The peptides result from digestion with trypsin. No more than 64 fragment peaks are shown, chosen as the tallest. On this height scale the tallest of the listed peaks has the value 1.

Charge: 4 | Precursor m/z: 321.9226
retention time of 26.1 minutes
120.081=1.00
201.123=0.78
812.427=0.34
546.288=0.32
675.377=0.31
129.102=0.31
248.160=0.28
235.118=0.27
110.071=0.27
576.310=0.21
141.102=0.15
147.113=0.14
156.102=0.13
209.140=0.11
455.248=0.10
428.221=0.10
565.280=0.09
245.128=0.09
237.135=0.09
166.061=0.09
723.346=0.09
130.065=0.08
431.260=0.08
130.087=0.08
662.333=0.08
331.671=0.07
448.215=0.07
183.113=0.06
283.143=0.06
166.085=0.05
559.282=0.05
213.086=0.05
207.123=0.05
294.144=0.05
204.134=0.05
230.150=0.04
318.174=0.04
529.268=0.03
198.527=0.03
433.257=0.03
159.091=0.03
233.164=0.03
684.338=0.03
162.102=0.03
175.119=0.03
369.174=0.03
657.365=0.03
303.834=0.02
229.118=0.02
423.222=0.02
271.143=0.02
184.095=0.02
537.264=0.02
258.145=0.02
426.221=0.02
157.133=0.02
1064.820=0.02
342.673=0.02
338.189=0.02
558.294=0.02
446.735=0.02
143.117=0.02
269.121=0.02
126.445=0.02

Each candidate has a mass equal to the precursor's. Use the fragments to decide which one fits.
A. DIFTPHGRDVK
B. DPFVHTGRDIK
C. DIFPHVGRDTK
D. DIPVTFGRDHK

C
Series b and y, matched ions: 4 for A, 2 for B, 9 for C and 2 for D.

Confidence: near certain, 99%
Labelled peaks:
110.071  immonium H
120.081  immonium F
129.102  y1-H2O
130.087  y1-NH3
147.113  y1
201.123  a2
207.123  int. PH-CO
209.140  int. HV-CO
229.118  b2
230.150  y2-H2O
235.118  int. PH
237.135  int. HV
245.128  int. FP
248.160  y2
303.834  y8+++
338.189  y6++
428.221  int. VGRD
446.735  y8-NH3++
455.248  y8++
558.294  y5-H2O
559.282  y5-NH3
576.310  y5
657.365  y6-H2O
662.333  int. PHVGRD
675.377  y6
812.427  y7